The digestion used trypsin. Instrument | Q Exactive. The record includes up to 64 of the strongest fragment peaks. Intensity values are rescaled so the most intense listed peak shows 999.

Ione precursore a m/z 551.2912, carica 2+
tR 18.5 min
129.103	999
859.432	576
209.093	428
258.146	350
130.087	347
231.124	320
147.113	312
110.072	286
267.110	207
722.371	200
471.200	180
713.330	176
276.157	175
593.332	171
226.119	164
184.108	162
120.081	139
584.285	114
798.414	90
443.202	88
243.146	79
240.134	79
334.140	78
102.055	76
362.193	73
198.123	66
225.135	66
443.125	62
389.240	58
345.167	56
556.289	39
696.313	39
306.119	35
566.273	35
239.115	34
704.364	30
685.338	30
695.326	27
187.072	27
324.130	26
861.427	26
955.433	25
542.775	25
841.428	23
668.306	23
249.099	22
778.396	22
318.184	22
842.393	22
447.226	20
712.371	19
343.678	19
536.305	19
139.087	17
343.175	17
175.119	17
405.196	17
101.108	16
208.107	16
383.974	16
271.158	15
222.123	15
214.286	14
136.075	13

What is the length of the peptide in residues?
A total of 9 residues.

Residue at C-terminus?
Lysine, i.e. K.

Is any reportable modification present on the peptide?
The answer is no.

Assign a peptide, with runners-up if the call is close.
{"NKHEGFIEK": "confident, 99%"}

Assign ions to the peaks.
* 101.11 = K immonium
* 102.06 = E immonium
* 110.07 = H immonium
* 120.08 = F immonium
* 129.10 = y1-H2O
* 130.09 = y1-NH3
* 147.11 = y1
* 187.07 = EG internal
* 225.14 = b2-H2O
* 226.12 = b2-NH3
* 239.12 = HE-CO internal
* 243.15 = b2
* 249.10 = HE-H2O internal
* 258.15 = y2-H2O
* 267.11 = HE internal
* 276.16 = y2
* 306.12 = HEG-H2O internal
* 318.18 = GFI internal
* 324.13 = HEG internal
* 334.14 = EGF internal
* 362.19 = b3-H2O
* 389.24 = y3
* 405.20 = b7-NH3^2
* 447.23 = EGFI internal
* 471.20 = HEGF internal
* 536.31 = y4
* 542.78 = parent-NH3^2
* 566.27 = b5
* 593.33 = y5
* 685.34 = a6
* 695.33 = b6-H2O
* 696.31 = b6-NH3
* 704.36 = y6-H2O
* 713.33 = b6
* 722.37 = y6
* 841.43 = y7-H2O
* 842.39 = y7-NH3
* 859.43 = y7

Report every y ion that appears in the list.
y1, y2, y3, y4, y5, y6 and y7.

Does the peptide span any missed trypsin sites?
Missed after K2; count 1.

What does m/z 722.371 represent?
The peak at m/z 722.371 comes from y6, that is, the last 6 residues (EGFIEK), charge 1+.